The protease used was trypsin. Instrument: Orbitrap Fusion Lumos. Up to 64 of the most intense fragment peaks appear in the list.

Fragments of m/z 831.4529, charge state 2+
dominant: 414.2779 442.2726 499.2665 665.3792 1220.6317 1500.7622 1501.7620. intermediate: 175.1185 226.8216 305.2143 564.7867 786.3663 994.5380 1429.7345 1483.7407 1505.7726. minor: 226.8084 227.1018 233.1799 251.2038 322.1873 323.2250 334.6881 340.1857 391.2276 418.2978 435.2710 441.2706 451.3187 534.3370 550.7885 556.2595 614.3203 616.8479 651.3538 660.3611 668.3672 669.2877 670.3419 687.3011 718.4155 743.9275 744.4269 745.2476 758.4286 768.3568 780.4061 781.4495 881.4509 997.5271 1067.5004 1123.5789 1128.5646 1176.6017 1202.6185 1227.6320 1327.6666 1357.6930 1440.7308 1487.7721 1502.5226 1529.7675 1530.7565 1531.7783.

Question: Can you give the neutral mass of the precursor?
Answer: With 1.00728 as the proton mass, (m/z − 1.00728) × 2 = 1660.891 Da.

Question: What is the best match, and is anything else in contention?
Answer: (tmtpro)-HPELTDMVIFR (very strong)

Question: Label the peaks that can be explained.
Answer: y1 = 175.1185, int. PE = 227.1018, whole tag = 305.2143, y2 = 322.1873, int. PEL = 340.1857, a1 = 414.2779, y3 = 435.2710, b1 = 442.2726, b6²⁺ = 499.2665, y4 = 534.3370, int. PELTD = 556.2595, b7²⁺ = 564.7867, b8²⁺ = 614.3203, y5 = 665.3792, b3 = 668.3672, int. PELTDM = 687.3011, y6 = 780.4061, b4 = 781.4495, y7 = 881.4509, y8 = 994.5380, b6 = 997.5271, y9 = 1123.5789, b7 = 1128.5646, y10-H2O = 1202.6185, y10 = 1220.6317, b8 = 1227.6320

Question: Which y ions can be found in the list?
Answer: y1, y2, y3, y4, y5, y6, y7, y8, y9 and y10.

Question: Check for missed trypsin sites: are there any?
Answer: Count: 0.

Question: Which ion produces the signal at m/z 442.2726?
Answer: Ion: b1. m/z: 442.2726. Corresponds to the first residue (H), charge 1+.

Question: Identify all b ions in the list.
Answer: b1, b3, b4, b6, b7 and b8.